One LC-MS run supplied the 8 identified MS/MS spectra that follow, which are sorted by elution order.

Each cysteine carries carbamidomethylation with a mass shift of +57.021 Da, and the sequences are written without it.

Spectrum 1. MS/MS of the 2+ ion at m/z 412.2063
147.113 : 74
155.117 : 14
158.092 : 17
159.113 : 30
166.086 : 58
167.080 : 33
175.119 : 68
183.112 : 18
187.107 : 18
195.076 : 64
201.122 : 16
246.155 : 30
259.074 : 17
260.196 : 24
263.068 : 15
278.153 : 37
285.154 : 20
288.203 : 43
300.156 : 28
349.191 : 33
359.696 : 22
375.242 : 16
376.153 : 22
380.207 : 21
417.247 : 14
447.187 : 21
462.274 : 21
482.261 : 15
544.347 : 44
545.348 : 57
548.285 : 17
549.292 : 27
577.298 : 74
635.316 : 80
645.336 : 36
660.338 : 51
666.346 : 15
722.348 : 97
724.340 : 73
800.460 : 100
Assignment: VM(+15.99)DLAMK 99%
Matched peaks: y1 (147.113); y2 (278.153); y3 (349.191); y4 (462.274); y5 (577.298); y6 (724.340); y6-CH4SO (660.338); b2-CH4SO (183.112); b5-CH4SO (482.261); precursor-CH4SO++ (380.207); internal DLA (300.156); internal M(+15.99)DL (376.153); internal M(+15.99)DLA (447.187)

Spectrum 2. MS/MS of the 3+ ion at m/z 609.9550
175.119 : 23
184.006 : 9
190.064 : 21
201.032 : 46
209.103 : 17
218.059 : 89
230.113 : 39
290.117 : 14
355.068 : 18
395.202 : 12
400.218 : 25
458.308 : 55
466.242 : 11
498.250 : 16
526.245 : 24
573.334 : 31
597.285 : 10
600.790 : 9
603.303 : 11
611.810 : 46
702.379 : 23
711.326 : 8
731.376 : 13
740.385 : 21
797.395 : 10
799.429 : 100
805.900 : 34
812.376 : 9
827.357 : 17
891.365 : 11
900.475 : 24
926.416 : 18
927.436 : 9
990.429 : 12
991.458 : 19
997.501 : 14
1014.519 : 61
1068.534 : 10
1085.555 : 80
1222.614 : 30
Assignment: GCMGTVHANTPEDAIVR 99%
Matched peaks: y1 (175.119); y4 (458.308); y5 (573.334); y6 (702.379); y7 (799.429); y7++ (400.218); y8 (900.475); y9 (1014.519); y10 (1085.555); y11 (1222.614); y11++ (611.810); y14++ (740.385); y15++ (805.900); b2 (218.059); y9-NH3 (997.501); y10-NH3 (1068.534); y11-NH3++ (603.303); y14-H2O++ (731.376); a2 (190.064); internal HA (209.103); internal MGT (290.117); internal GTVH (395.202)

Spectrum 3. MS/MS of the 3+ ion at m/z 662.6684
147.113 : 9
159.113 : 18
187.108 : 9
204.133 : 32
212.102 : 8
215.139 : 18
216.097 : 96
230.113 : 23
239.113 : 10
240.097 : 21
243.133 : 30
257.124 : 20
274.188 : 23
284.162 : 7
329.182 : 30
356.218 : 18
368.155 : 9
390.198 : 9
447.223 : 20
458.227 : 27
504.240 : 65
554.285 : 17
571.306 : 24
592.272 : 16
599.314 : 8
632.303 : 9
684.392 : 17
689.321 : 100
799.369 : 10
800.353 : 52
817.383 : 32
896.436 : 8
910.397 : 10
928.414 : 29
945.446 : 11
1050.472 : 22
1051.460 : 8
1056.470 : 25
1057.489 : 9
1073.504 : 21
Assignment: TNIELLTQQQQGQGGGEGK 99%
Matched peaks: y1 (147.113); y2 (204.133); y4 (390.198); y5 (447.223); y6 (504.240); y7 (632.303); y8 (689.321); y9 (817.383); y10 (945.446); y11 (1073.504); b2 (216.097); b3 (329.182); b4 (458.227); b5 (571.306); b6 (684.392); y2-NH3 (187.108); y9-H2O (799.369); y9-NH3 (800.353); y10-NH3 (928.414); y11-NH3 (1056.470); y12-H2O++ (592.272); b5-NH3 (554.285); internal TQ-H2O (212.102); internal LT (215.139); internal TQ (230.113); internal IE (243.133); internal QQ (257.124); internal IEL (356.218)

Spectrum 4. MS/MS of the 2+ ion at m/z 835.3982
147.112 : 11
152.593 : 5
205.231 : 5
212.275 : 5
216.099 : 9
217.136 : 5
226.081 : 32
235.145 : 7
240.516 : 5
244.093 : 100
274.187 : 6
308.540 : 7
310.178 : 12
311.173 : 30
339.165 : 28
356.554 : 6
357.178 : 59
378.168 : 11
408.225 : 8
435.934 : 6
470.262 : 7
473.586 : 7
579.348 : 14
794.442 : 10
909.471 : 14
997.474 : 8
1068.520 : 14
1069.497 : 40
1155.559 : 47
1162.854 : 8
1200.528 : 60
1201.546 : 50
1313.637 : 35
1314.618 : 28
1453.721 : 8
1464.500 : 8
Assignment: ENIIMCDSQGVIYK 99%
Matched peaks: y1 (147.112); y2 (310.178); y5 (579.348); y7 (794.442); y8 (909.471); y9 (1069.497); y10 (1200.528); y11 (1313.637); b2 (244.093); b3 (357.178); b4 (470.262); b2-H2O (226.081); b3-H2O (339.165); a2 (216.099)

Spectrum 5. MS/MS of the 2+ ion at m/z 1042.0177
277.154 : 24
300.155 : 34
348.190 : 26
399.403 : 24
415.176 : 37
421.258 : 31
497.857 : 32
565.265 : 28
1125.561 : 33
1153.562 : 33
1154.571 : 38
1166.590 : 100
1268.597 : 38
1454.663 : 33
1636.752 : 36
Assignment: YLAVTADSHTFVAGNDVFR 90%
Matched peaks: y3 (421.258); y10 (1125.561); y15 (1636.752); b2 (277.154); b3 (348.190)

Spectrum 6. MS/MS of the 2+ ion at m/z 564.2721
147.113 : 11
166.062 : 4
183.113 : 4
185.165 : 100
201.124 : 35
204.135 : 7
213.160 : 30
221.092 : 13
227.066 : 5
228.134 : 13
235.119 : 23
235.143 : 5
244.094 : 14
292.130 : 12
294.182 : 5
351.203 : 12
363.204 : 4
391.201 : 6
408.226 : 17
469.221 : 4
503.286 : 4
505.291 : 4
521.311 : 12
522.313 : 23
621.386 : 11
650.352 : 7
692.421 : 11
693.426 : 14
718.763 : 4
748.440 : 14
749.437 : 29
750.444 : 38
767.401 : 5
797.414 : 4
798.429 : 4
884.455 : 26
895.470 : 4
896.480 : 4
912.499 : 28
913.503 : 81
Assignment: DQSFFNELK 90%
Matched peaks: y1 (147.113); y4 (503.286); y5 (650.352); y6 (797.414); y7 (884.455); b2 (244.094); b2-NH3 (227.066)

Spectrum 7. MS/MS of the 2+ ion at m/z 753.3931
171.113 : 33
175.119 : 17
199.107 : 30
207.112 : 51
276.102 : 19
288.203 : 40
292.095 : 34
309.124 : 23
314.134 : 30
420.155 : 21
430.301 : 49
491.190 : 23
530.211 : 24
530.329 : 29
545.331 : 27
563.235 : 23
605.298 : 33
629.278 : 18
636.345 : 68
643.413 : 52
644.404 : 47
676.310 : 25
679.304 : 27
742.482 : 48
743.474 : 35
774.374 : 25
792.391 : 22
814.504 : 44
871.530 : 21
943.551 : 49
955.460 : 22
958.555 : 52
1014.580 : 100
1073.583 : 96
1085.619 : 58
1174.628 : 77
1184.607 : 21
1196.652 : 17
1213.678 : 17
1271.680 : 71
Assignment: AYPTDSEVIIEIR 99%
Matched peaks: y1 (175.119); y2 (288.203); y4 (530.329); y5 (643.413); y6 (742.482); y7 (871.530); y8 (958.555); y9 (1073.583); y10 (1174.628); y11 (1271.680); y11++ (636.345); a2 (207.112); internal PT-CO (171.113); internal PT (199.107); internal PTD (314.134); internal PTDSE (530.211); internal PTDSEV (629.278)

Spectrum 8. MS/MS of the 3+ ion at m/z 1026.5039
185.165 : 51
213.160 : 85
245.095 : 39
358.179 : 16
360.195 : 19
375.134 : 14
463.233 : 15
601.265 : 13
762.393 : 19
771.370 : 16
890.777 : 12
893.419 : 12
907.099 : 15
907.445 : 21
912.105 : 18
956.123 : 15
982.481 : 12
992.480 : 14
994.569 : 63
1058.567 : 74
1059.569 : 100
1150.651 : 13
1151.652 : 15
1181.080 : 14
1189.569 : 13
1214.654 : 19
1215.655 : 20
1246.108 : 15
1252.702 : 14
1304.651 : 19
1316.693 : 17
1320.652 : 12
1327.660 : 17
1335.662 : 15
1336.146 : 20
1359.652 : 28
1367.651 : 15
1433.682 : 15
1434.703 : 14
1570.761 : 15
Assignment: VLM(+15.99)PM(+15.99)INEAVYTLHEGIASVDAIDNAMK 90%
Matched peaks: y4 (463.233); y7 (762.393); y13 (1304.651); y14 (1433.682); y15 (1570.761); y22++ (1181.080); y25++ (1359.652); b2 (213.160); b3 (360.195); y25-CH4SO++ (1327.660); b16-NH3++ (907.445); a2 (185.165); internal LM(+15.99)P (358.179); internal PM(+15.99)INE (601.265)

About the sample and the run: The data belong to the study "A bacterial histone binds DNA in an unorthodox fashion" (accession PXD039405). Experimental condition: organism: Bdellovibrio bacteriovorus; material: cells; extract: whole cell extract; method: Q Exactive, HCD, 120 min gradient. Digest: trypsin. The fragmentation method was HCD.